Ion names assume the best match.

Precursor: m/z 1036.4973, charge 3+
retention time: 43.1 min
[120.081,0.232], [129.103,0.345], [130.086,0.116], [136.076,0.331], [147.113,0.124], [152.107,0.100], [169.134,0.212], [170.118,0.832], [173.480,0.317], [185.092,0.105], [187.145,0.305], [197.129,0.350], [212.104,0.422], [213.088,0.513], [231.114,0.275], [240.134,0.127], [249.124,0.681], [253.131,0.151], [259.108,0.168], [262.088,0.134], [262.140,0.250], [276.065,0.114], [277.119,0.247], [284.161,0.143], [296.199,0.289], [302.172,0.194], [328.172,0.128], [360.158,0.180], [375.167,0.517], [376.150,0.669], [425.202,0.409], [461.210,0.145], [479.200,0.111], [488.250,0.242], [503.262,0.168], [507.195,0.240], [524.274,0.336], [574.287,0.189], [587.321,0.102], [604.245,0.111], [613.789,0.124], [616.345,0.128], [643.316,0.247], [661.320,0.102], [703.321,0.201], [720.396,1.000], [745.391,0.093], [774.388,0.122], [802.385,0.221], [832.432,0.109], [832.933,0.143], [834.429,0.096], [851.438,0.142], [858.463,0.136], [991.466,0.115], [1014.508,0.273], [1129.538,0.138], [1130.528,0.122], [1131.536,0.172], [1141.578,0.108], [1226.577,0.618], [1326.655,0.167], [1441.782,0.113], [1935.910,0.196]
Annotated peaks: 147.113 y(1) | 262.140 y(2) | 425.202 y(3) | 524.274 y(4) | 720.396 y(6) | 851.438 y(7) | 1014.508 y(8) | 1129.538 y(9) | 1226.577 y(10) | 613.789 y(10)++ | 277.119 b(2) | 129.103 y(1)-H2O | 130.086 y(1)-NH3 | 259.108 b(2)-H2O | 360.158 b(3)-H2O | 661.320 b(5)-H2O | 249.124 a(2) | 296.199 int(PVV) | 328.172 int(MPV) | 375.167 int(PNY) | 376.150 int(PDY) | 461.210 int(K[+86.0368]MD) | 488.250 int(PNYI) | 503.262 int(KPNY) | 507.195 int(PDYM) | 574.287 int(PVVYD) | 587.321 int(PNYIV) | 604.245 int(PDYMP) | 120.081 imm(F) | 136.076 imm(Y)
Candidates, best first:
  EFTSK[+86.0368]MDLEKPNYIVPDYMPVVYDK: 40%
Measured neutral mass: 3106.470 Da

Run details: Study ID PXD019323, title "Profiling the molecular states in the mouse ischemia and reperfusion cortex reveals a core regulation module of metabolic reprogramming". The sample was obtained from Mus musculus. The digest was prepared with trypsin. Acquired on Q Exactive Plus with HCD.